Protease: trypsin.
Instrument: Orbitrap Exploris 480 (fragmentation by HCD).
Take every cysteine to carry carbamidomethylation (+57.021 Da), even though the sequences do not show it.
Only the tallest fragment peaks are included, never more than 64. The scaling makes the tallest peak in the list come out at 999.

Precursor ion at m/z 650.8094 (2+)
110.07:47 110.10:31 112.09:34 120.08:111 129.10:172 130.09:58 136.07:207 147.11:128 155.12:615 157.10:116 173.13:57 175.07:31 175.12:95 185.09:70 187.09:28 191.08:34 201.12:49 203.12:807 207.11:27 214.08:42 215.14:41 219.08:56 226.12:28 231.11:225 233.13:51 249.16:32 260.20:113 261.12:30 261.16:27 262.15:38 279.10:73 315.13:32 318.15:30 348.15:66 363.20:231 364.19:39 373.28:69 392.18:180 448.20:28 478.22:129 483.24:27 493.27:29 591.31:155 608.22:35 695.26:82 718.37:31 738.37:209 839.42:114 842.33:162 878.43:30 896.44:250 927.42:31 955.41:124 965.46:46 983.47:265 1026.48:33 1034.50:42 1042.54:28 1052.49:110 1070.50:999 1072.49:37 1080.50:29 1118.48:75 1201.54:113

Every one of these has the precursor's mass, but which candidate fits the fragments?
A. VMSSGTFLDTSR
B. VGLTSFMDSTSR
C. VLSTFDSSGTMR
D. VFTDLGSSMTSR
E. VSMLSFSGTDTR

A

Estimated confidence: 0.99
Marked peaks: R-NH3 immonium (112.09), F immonium (120.08), internal SS (175.07), y1 (175.12), internal MS-CO (191.08), a2 (203.12), internal MS (219.08), b2 (231.11), internal FL (261.16), y2 (262.15), b3 (318.15), y3 (363.20), y4 (478.22), y9-H2O^2 (483.24), y5 (591.31), y6 (738.37), y7 (839.42), y8-H2O (878.43), y8 (896.44), y9-H2O (965.46), y9 (983.47), y10-H2O (1052.49), y10 (1070.50), y11 (1201.54)
Further peaks fit a co-eluting peptide: SPYLFSCGEDK [z=2] - y1 (147.11), b2 (185.09), b3 (348.15), y4 (448.20), y6 (695.26), y7 (842.33), y8 (955.41), y9 (1118.48)